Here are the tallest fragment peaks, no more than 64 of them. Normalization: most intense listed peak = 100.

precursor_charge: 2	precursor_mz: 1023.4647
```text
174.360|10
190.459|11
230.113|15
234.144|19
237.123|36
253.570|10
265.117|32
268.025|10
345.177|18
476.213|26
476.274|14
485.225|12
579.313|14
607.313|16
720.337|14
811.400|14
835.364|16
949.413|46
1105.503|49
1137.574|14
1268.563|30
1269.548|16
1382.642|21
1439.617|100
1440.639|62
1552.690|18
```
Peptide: TYTQIGNYGVNDEDIESK 99%
Modified residues: none
Precursor mass error: -3.8 ppm
Intensity explained: 72%
Cleavages seen: 10 of 17
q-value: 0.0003
Stretches of unproven order: T1-Y2, T3-Q4, G6-N7, G9-V10, E13-D14, I15-E16, S17-K18
Peaks accounted for: 230.113: int. TQ, 234.144: y2, 237.123: a2, 265.117: b2, 345.177: y3-H2O, 476.213: b4-H2O, 476.274: y4, 579.313: a5, 607.313: b5, 720.337: y6, 835.364: y7, 949.413: y8, 1105.503: y10, 1268.563: y11, 1439.617: y13, 1552.690: y14

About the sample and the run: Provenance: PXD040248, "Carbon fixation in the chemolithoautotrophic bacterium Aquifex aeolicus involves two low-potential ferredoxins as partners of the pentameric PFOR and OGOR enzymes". This sample is of Aquifex aeolicus origin. Protease: trypsin. MS2 spectra: HCD, acquired on Q Exactive.